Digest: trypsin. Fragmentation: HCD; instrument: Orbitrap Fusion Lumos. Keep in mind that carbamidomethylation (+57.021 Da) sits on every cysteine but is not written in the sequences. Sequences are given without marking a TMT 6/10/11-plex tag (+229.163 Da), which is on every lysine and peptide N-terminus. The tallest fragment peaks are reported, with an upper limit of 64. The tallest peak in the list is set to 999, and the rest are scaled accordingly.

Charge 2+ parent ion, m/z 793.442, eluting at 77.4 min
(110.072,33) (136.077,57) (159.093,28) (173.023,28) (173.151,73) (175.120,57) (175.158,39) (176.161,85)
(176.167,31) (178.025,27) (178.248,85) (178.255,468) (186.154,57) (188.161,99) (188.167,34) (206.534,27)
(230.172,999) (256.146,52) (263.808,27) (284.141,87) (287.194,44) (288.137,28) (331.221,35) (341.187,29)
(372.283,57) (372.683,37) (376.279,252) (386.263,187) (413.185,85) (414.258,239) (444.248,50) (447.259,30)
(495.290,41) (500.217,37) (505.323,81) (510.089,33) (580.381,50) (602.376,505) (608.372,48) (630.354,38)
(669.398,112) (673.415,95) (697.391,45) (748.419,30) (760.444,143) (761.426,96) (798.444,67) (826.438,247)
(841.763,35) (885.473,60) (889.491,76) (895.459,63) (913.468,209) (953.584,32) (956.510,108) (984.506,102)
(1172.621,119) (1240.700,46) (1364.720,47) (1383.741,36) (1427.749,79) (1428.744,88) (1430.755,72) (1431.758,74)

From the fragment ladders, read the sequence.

The precursor m/z of 793.442 at charge 2+ translates to a neutral mass of 1584.869 Da.

y ions, from the C-terminus, starting at water plus a proton (19.018):
y1 376.279: +357.261 = K(+229.16)
y2 505.323: +129.044 = E
y3 602.376: +97.053 = P
y4 673.415: +71.039 = A
y5 760.444: +87.029 = S
y6 889.491: +129.047 = E
y8 1172.621: +283.130 = maybe P + W; order not shown
MH+ minus the last y ion: 413.26 = maybe P + S, after taking off the terminal +229.16; order not shown

b fragments, read from the N-terminus, starting with one proton (1.007):
b2 414.258: +413.251 = maybe P + S, after taking off the terminal +229.16; order not shown
b4 697.391: +283.133 = maybe P + W; order not shown
b5 826.438: +129.047 = E
b6 913.468: +87.030 = S
b7 984.506: +71.038 = A
Subtracting water and the last b ion from MH+: 583.36 = an unassigned stretch

Result: <413.251><283.133>ESAPEK, incomplete where a mass is shown.

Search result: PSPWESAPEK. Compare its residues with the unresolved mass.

- (tmt)-PS: calculated 413.248, observed 413.251
- PW: calculated 283.132, observed 283.133
Calculated mass 1584.855 Da; observed 1584.869 Da.

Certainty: 99%
Fragment annotation:
y1	376.28
y2	505.32
y3	602.38
y4	673.42
y5	760.44
y6	889.49
y8	1172.62
b2	414.26
b4	697.39
b5	826.44
b6	913.47
b7	984.51
b6-H2O	895.46
a2	386.26
a4	669.40
a5	798.44
a6	885.47
a7	956.51
internal-PWE	413.19
internal-SPWE	500.22
imm(W)	159.09
intact tag	230.17